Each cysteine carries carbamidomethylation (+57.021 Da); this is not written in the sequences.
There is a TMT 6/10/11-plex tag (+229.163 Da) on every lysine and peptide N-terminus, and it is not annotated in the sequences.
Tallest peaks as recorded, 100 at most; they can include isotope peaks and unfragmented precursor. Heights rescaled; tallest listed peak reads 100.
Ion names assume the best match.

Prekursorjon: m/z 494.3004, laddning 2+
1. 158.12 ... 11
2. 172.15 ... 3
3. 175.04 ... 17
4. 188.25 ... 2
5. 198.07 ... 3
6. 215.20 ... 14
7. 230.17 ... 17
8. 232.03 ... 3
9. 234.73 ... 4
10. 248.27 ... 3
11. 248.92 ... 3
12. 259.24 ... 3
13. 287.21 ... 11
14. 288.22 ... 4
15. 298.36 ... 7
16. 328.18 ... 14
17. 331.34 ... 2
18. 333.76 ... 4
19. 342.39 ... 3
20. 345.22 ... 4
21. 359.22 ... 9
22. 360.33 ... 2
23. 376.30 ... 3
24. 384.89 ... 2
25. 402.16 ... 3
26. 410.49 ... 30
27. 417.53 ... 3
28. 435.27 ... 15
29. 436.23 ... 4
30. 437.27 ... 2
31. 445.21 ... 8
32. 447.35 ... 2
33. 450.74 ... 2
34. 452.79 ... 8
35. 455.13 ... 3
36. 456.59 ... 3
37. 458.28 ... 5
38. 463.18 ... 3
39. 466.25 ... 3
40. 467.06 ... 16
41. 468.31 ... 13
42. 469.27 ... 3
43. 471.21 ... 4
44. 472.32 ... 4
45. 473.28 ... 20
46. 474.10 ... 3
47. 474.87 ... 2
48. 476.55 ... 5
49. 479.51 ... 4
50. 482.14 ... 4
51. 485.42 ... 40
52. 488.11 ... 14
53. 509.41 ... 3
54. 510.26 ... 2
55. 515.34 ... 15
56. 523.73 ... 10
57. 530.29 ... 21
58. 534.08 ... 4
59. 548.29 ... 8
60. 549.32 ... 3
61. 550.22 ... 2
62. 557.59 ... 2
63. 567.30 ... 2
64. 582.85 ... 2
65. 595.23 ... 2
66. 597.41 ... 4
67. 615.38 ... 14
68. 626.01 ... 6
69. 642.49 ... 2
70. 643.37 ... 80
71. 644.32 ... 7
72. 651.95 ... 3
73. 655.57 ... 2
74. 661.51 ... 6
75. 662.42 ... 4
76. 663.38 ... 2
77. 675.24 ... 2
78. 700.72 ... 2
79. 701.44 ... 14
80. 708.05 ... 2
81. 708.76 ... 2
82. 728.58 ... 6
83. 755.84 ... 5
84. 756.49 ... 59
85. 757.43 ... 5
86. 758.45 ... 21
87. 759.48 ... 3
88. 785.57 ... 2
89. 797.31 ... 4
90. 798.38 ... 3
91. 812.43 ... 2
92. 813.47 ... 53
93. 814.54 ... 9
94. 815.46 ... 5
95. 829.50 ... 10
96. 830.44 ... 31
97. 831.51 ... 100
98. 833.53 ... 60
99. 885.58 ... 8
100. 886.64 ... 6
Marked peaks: y1 175.04, y3 345.22, y4 458.28, y5 515.34, y6 701.44, b1 287.21, b2 473.28, b3 530.29, b4 643.37, b5 756.49, b6 813.47, y1-NH3 158.12, y2-NH3 215.20, y3-NH3 328.18, a1 259.24, a2 445.21, a4 615.38, prec-H2O^2+ 485.42, b2 iso1 474.10, b4 iso1 644.32, b5 iso1 757.43, b6 iso1 814.54
Likeliest peptide: GWGLLGR
Probability: 0.99
Chemical formula: C43[13C]4H75N12[15N]O10; Theoretical neutral mass: 986.5864 Da; Share of listed intensity explained: 43%; Bonds covered: 6 of 6; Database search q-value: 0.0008; From protein: Neutrophil elastase (ELANE, P08246); Protein's organism: Homo sapiens; Peptide ends: one end was not made by the enzyme; Order not shown by the fragments: none

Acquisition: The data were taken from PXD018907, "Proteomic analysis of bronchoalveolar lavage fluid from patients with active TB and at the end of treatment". Sample: Homo sapiens. The protein sample was treated with trypsin for digestion. Measured on Orbitrap Fusion Lumos (CID). Fragment tolerance: 0.5 m/z.